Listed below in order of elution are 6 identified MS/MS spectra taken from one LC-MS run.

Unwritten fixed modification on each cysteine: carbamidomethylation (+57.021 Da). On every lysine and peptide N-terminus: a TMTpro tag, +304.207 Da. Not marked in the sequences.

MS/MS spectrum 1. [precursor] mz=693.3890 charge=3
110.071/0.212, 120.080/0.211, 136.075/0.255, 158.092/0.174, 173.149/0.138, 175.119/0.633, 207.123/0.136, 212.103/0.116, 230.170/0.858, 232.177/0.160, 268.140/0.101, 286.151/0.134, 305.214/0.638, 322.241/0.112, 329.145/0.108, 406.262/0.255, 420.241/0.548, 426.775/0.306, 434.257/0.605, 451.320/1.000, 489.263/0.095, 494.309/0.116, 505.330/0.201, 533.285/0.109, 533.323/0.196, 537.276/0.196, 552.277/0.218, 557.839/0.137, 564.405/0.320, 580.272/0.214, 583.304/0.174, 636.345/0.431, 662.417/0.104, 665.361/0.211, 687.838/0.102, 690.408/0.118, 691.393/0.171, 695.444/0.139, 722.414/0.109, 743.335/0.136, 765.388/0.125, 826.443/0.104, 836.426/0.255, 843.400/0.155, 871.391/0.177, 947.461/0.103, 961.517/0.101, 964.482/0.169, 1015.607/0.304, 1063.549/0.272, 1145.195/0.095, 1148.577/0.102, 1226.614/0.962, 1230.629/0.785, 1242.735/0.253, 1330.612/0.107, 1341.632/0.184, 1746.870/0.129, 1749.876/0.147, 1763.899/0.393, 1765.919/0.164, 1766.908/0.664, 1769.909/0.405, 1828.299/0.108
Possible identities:
#1 KDYVQAEVSFQR - 99%
Bonds covered: 9 of 11
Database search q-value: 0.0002
Neutral mass: 2077.145 Da
Residues the ladder does not order: S9-Q11
Interpreted peaks:
- 120.080: imm F
- 136.075: imm Y
- 158.092: y1-NH3
- 175.119: y1
- 286.151: y2-NH3
- 305.214: whole tag
- 329.145: internal QAE
- 426.775: b2++
- 537.276: y4
- 557.839: b4++
- 636.345: y5
- 765.388: y6
- 836.426: y7
- 947.461: y8-NH3
- 964.482: y8
- 1015.607: b3
- 1063.549: y9
- 1226.614: y10
- 1242.735: b5
- 1341.632: y11

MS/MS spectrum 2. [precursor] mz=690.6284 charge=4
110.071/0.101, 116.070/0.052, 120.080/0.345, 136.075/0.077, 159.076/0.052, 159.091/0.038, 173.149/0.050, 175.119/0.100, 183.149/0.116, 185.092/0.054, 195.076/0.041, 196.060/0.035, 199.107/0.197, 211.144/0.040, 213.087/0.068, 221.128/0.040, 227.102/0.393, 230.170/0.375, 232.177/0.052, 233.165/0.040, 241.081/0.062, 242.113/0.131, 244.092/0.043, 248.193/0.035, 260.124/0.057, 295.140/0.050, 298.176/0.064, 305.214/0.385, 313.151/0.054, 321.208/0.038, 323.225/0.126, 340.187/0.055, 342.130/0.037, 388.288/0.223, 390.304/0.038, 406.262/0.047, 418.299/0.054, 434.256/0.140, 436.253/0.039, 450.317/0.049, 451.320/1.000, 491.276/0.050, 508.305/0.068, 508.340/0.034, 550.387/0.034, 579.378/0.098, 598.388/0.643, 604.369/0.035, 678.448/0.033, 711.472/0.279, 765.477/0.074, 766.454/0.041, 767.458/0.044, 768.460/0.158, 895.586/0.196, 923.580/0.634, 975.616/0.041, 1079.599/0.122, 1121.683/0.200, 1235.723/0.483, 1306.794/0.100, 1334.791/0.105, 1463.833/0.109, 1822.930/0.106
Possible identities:
#1 EGKPTNVEEDDPELFK - 99%
Bonds covered: 11 of 15
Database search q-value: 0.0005
Neutral mass: 2758.484 Da
Residues the ladder does not order: P4-T5, E9-D11, P12-E13
Interpreted peaks:
- 120.080: imm F
- 185.092: internal DP-CO
- 199.107: internal PT
- 213.087: internal DP
- 227.102: internal PE
- 295.140: internal PTN-H2O
- 305.214: whole tag
- 313.151: internal PTN
- 340.187: internal PEL
- 342.130: internal DPE
- 406.262: a1
- 434.256: b1
- 451.320: y1
- 491.276: b2
- 598.388: y2
- 711.472: y3
- 895.586: a3
- 923.580: b3
- 1121.683: b5
- 1235.723: b6
- 1306.794: a7
- 1334.791: b7
- 1463.833: b8
- 1822.930: b11

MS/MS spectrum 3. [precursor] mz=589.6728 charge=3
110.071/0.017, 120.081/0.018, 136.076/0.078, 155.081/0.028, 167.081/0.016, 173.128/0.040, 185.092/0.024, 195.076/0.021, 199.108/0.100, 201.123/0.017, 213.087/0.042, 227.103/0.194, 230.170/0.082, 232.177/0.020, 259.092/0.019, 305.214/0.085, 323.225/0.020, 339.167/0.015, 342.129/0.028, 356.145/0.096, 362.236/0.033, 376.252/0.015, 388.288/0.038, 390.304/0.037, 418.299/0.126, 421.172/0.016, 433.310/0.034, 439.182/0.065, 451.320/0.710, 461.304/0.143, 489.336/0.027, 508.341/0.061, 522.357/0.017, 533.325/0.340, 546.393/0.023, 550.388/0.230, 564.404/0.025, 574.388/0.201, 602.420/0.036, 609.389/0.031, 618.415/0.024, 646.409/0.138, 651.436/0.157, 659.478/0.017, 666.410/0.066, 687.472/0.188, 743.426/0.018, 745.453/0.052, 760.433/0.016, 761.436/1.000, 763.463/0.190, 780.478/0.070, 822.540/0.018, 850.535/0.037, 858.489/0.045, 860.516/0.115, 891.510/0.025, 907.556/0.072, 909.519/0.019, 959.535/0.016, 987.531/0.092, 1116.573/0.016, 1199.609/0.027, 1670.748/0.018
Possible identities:
#1 IDIDPEETVK - 99%
Bonds covered: 9 of 9
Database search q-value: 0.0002
Neutral mass: 1765.997 Da
Residues the ladder does not order: none
Interpreted peaks:
- 173.128: internal TV-CO
- 185.092: internal DP-CO
- 199.108: internal PE-CO
- 201.123: internal TV
- 213.087: internal DP
- 227.103: internal PE
- 259.092: internal EE
- 305.214: whole tag
- 342.129: internal DPE
- 356.145: internal PEE
- 390.304: a1
- 418.299: b1
- 433.310: y1-H2O
- 451.320: y1
- 533.325: b2
- 550.388: y2
- 618.415: a3
- 646.409: b3
- 651.436: y3
- 743.426: b4-H2O
- 761.436: b4
- 780.478: y4
- 858.489: b5
- 891.510: y5-H2O
- 909.519: y5
- 959.535: a6
- 987.531: b6
- 1116.573: b7
- 1199.609: b8-H2O

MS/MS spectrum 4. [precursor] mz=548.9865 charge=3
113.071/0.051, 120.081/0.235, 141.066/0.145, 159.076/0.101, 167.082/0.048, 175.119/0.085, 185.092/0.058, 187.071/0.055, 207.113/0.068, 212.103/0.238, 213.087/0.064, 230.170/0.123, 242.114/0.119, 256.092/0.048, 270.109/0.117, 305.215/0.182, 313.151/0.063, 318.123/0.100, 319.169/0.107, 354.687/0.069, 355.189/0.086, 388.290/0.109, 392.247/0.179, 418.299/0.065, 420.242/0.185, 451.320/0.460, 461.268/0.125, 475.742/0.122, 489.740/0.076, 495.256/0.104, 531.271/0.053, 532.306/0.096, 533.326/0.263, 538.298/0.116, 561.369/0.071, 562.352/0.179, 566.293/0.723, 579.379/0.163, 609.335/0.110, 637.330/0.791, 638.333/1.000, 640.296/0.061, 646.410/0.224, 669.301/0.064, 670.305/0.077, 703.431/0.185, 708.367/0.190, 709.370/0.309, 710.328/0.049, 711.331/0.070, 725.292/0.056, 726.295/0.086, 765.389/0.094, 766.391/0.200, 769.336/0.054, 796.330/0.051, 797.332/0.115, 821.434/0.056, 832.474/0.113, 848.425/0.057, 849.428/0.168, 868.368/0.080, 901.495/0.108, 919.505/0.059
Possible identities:
#1 DLLGESFQK - 99%
Bonds covered: 8 of 8
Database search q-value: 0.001
Neutral mass: 1643.938 Da
Residues the ladder does not order: none
Interpreted peaks:
- 120.081: imm F
- 305.215: whole tag
- 392.247: a1
- 420.242: b1
- 451.320: y1
- 533.326: b2
- 561.369: y2-H2O
- 562.352: y2-NH3
- 579.379: y2
- 646.410: b3
- 703.431: b4
- 832.474: b5
- 901.495: b6-H2O
- 919.505: b6

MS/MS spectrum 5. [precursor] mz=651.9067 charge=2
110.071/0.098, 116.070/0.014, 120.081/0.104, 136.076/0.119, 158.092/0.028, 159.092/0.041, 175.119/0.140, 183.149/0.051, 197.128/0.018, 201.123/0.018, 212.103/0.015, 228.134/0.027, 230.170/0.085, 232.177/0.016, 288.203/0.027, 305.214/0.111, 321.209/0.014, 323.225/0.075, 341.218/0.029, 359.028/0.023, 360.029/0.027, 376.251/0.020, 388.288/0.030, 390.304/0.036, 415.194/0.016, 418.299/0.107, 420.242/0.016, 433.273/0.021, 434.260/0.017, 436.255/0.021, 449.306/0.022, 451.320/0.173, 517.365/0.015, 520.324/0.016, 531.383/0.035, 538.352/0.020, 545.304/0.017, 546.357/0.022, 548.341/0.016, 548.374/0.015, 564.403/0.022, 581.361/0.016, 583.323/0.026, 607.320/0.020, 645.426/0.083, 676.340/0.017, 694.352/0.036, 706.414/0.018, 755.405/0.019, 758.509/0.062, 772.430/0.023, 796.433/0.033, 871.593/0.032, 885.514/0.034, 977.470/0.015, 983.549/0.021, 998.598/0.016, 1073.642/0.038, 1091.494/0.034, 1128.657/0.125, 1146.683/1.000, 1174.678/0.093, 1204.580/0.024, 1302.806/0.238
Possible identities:
#1 LINLLQER - 99%
Bonds covered: 6 of 7
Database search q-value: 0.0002
Neutral mass: 1301.799 Da
Residues the ladder does not order: Q6-E7
Interpreted peaks:
- 158.092: y1-NH3
- 175.119: y1
- 305.214: whole tag
- 390.304: a1
- 415.194: y3-NH3
- 418.299: b1
- 434.260: y7-H2O++
- 531.383: b2
- 545.304: y4
- 645.426: b3
- 755.405: y6-NH3
- 758.509: b4
- 772.430: y6
- 871.593: b5
- 885.514: y7
- 1302.806: precursor

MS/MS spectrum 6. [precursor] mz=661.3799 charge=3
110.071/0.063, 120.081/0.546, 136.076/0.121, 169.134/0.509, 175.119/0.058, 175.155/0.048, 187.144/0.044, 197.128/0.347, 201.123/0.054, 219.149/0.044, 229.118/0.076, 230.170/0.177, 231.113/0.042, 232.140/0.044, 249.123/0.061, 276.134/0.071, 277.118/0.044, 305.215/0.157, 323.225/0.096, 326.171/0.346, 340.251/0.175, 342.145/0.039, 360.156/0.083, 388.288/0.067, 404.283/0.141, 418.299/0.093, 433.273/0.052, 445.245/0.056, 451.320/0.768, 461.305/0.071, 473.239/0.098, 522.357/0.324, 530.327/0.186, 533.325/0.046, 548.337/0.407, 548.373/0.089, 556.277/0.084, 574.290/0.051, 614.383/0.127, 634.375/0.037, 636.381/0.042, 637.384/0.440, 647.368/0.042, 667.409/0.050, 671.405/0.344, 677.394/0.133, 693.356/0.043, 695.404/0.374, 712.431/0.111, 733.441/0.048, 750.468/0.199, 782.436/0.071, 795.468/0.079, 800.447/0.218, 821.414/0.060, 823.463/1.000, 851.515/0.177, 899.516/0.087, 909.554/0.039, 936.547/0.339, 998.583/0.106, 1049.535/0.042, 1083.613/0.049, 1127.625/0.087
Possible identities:
#1 VGSFQLFVEGYK - 99%
Bonds covered: 11 of 11
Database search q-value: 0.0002
Neutral mass: 1981.118 Da
Residues the ladder does not order: none
Interpreted peaks:
- 120.081: imm F
- 136.076: imm Y
- 201.123: internal VE-CO
- 229.118: internal VE
- 276.134: internal FQ
- 305.215: whole tag
- 404.283: b1
- 451.320: y1
- 461.305: b2
- 530.327: b3-H2O
- 548.337: b3
- 614.383: y2
- 667.409: a4
- 671.405: y3
- 677.394: b4-H2O
- 695.404: b4
- 782.436: y4-H2O
- 795.468: a5
- 800.447: y4
- 823.463: b5
- 899.516: y5
- 936.547: b6
- 1083.613: b7

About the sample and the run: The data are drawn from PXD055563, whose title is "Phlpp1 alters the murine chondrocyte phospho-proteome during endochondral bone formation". Species: Mus musculus. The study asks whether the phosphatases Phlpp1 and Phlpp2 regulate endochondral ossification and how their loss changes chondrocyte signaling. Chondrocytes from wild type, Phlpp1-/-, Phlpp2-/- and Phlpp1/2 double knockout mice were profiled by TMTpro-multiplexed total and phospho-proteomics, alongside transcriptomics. Sample conditions: material: chondrocytes; extract: total protein (unenriched); fraction: 07. The protein sample was treated with trypsin for digestion. Acquisition instrument: Orbitrap Fusion Lumos.